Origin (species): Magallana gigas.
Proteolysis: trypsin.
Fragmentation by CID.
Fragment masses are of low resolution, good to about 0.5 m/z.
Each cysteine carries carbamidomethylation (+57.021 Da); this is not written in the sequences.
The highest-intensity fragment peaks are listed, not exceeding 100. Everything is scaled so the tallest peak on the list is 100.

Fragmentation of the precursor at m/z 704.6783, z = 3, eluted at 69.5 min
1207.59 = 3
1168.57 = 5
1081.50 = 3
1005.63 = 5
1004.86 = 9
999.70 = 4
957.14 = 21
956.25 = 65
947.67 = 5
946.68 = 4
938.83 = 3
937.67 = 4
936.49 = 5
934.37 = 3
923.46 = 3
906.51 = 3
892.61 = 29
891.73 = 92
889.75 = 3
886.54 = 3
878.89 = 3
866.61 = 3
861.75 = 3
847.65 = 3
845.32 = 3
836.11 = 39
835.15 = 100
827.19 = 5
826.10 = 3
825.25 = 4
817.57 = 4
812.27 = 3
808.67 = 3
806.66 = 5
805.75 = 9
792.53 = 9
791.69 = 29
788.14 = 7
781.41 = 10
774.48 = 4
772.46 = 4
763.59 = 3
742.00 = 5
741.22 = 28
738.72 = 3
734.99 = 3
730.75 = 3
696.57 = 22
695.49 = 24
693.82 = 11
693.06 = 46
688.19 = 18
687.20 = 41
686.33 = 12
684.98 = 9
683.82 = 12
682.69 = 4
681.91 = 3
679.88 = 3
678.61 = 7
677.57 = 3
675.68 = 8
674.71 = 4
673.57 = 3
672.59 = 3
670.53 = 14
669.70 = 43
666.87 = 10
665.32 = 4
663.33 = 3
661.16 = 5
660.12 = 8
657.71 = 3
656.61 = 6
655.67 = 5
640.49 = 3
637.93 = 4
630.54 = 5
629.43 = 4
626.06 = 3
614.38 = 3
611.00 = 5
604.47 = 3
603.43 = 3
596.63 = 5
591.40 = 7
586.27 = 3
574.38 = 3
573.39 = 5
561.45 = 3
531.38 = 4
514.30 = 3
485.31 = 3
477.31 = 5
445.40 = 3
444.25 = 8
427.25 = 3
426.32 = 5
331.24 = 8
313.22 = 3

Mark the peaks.
y14(2+) 741.22
y16(2+) +ST 835.15
y17(2+) +L 891.73
y18(2+) +E 956.25
y19(3+) +S 666.87
b3 +NSE 331.24
b4 +L 444.25
b5 +S 531.38
y15(2+) or b15(2+) 791.69
b4 iso1 445.40

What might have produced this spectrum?
NSELSTGIEVEDHNGNVIGK
P(correct): 0.99